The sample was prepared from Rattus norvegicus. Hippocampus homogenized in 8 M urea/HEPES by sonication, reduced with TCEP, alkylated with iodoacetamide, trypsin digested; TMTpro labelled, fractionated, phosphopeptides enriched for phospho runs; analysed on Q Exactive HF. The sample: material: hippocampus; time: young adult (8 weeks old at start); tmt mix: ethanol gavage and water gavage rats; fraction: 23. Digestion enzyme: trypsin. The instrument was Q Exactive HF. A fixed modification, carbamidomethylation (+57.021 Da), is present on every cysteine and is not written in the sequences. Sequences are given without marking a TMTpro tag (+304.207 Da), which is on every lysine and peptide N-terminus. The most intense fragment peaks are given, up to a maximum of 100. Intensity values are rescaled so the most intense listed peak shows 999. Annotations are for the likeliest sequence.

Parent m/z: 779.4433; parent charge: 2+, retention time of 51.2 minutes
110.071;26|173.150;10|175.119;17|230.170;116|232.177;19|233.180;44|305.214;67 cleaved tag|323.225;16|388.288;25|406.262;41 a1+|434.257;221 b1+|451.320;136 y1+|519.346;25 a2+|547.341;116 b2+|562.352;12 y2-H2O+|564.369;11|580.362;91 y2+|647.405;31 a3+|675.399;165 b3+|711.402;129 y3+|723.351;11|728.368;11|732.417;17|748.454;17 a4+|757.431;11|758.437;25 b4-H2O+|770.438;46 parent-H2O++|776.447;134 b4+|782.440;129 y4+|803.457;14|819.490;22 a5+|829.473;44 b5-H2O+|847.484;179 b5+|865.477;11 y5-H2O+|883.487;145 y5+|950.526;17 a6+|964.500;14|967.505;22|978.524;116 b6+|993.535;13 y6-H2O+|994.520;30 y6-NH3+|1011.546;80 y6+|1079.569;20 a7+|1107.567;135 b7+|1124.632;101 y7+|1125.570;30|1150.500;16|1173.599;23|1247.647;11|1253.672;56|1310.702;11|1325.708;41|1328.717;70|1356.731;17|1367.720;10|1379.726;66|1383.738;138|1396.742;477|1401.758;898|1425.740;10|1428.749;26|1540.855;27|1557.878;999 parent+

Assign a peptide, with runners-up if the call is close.
- ELQTAMEK 99%

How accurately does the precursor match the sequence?
The deviation from the calculated m/z of 779.4437 is -0.6 ppm.